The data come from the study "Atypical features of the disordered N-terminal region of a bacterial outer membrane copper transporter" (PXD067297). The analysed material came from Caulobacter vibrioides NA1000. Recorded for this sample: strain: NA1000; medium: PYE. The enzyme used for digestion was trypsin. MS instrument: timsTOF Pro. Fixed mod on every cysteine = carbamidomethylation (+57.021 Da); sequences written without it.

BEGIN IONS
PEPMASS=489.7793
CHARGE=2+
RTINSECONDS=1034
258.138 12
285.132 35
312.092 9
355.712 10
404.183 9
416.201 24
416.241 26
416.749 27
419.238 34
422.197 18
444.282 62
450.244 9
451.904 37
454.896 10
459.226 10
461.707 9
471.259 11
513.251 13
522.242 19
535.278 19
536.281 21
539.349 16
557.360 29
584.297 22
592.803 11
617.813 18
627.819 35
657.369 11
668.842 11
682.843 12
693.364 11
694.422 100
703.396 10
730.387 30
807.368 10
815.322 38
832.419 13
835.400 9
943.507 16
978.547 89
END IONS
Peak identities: b2+ at 285.132 | b3-H2O+ at 404.183 | y7++ at 416.241 | b3+ at 422.197 | y4+ at 444.282 | b4+ at 535.278 | y5-H2O+ at 539.349 | y5+ at 557.360 | y6+ at 694.422 | p+ at 978.547
Sequence: FHHLPVTK
Match confidence: 95%
Alternative assignments: nothing close
PTMs: none
Monoisotopic mass: 977.5447 Da
Protein match: Formyltetrahydrofolate deformylase (purU, A0A0H3CE68)
Location: 133-140
Measured neutral mass: 977.544 Da
Specificity: one end was not made by the enzyme